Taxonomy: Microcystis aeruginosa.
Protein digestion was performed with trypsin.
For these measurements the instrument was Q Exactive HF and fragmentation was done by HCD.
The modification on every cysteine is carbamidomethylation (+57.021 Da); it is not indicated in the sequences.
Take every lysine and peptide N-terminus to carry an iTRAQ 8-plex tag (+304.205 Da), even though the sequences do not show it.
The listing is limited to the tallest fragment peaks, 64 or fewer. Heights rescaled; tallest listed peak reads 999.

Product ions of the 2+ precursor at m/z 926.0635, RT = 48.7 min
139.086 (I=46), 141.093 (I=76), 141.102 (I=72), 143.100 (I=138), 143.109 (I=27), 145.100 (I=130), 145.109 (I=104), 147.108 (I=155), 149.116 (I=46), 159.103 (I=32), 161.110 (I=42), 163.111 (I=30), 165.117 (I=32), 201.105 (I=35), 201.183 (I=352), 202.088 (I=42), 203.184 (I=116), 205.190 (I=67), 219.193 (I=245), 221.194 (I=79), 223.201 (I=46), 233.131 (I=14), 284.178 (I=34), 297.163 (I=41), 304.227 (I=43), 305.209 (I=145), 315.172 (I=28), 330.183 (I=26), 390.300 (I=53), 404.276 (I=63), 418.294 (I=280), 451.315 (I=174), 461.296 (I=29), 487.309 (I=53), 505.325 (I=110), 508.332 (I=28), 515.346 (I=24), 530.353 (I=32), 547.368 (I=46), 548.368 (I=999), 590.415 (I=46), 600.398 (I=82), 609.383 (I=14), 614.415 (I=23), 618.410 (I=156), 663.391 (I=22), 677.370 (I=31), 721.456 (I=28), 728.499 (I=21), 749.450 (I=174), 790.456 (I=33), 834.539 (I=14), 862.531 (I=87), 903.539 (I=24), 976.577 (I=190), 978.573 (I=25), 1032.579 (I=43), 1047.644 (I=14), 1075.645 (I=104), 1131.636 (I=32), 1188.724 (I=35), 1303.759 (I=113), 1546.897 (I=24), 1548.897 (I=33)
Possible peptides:
1. LSLMLNVIDPK (prob. 99%)
PTMs: only the fixed ones
Explained intensity: 51%
Protein match: Mg-protoporphyrin IX chelatase (chlI, B0JVW7)
Position in protein: 29-39
Neutral mass: 1850.112 Da
Marked peaks: 548.368 y2; 418.294 b1; 976.577 b6; 749.450 b4; 451.315 y1; 618.410 b3; 305.209 tag ion; 1303.759 b9; 505.325 b2; 1075.645 b7; 862.531 b5; 600.398 b3-H2O; 390.300 a1; 590.415 a3; 1188.724 b8; 721.456 a4; 663.391 y3; 834.539 a5; 1047.644 a7